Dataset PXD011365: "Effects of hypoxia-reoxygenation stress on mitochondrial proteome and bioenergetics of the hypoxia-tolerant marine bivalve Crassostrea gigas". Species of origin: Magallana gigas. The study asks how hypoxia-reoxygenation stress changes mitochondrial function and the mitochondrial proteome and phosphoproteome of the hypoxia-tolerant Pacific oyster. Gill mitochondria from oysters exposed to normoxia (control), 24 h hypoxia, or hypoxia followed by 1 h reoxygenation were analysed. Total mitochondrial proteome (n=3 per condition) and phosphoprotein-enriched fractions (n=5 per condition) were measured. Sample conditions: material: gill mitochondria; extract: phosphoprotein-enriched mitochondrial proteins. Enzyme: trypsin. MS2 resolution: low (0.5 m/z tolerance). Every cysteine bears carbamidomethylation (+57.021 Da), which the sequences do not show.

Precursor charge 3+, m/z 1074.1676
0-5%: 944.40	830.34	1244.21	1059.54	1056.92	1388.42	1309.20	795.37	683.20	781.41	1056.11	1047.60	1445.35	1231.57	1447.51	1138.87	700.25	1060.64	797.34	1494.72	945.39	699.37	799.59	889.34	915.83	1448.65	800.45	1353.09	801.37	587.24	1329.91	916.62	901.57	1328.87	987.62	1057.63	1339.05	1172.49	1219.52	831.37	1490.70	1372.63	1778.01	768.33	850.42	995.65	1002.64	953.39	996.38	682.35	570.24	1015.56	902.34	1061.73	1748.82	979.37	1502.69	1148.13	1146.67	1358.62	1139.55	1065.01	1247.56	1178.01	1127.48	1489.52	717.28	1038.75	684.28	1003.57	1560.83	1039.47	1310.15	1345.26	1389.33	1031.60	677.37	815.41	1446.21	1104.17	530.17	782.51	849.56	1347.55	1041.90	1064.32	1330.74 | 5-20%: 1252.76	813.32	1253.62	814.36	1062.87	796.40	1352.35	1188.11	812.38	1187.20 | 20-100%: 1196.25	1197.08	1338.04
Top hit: CGNNTGLIPSNYVDQNTEAIDYPLHEASK (0.99)
Formula: C137H210N38O50S | Calculated mass: 3219.4779 Da | Precursor error: +1.0 ppm | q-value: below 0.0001 | Neutral mass: 3219.481 Da | Residues the ladder does not order: C1-N3, P9-I20, P23-K29
Peak annotations: 781.41: y7, 944.40: y8, 1059.54: y9, 1196.25: y21++, 1252.76: y22++, 1309.20: y23++, 1338.04: y24++, 1388.42: y25++, 1445.35: y26++, 830.34: b8, 1187.20: y21-H2O++, 699.37: b7-H2O, 700.25: b7-NH3, 812.38: b8-H2O, 813.32: b8-NH3, 782.51: y7 isotope, 814.36: b8-NH3 isotope, 831.37: b8 isotope, 945.39: y8 isotope, 1060.64: y9 isotope